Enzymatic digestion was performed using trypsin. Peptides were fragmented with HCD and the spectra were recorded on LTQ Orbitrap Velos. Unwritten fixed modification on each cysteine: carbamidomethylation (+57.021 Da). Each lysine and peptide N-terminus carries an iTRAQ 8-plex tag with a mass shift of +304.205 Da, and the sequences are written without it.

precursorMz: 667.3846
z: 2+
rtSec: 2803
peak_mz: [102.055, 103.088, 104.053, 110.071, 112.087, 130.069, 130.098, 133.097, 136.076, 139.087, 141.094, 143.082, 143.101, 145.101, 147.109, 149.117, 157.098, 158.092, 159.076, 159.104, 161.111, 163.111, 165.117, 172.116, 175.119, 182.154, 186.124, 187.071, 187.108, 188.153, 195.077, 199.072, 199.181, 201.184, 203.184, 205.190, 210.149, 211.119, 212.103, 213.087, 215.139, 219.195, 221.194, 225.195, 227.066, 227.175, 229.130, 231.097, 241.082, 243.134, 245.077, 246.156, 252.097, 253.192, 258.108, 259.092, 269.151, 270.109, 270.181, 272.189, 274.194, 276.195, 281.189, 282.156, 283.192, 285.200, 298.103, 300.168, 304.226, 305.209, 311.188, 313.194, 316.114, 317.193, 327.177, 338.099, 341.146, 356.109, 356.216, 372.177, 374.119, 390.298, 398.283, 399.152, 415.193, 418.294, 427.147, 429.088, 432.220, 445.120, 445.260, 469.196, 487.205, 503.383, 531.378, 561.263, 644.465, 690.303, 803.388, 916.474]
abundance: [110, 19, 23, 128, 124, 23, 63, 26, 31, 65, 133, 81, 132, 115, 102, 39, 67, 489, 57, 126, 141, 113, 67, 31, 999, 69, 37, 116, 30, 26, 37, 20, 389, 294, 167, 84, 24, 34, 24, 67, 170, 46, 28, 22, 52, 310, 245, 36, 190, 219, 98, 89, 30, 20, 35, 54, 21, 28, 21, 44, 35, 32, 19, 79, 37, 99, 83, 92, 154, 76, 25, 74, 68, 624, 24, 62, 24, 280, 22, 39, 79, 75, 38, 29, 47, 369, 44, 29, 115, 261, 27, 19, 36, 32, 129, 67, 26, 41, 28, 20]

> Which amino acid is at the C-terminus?
R, that is, arginine.

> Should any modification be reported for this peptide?
Negative.

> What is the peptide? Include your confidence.
LLLEEDAAR, 0.99

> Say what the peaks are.
175.119 = y(1); 246.156 = y(2); 317.193 = y(3); 432.220 = y(4); 561.263 = y(5); 690.303 = y(6); 803.388 = y(7); 916.474 = y(8); 418.294 = b(1); 531.378 = b(2); 644.465 = b(3); 158.092 = y(1)-NH3; 229.130 = y(2)-NH3; 300.168 = y(3)-NH3; 415.193 = y(4)-NH3; 390.298 = a(1); 503.383 = a(2); 258.108 = internal-DAA; 298.103 = internal-EDA-H2O; 316.114 = internal-EDA; 356.109 = internal-EED-H2O; 356.216 = internal-LLE; 372.177 = internal-LEE; 374.119 = internal-EED; 487.205 = internal-LEED; 102.055 = immonium E; 112.087 = immonium R-NH3; 305.209 = cleaved tag

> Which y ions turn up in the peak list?
y1, y2, y3, y4, y5, y6, y7 and y8.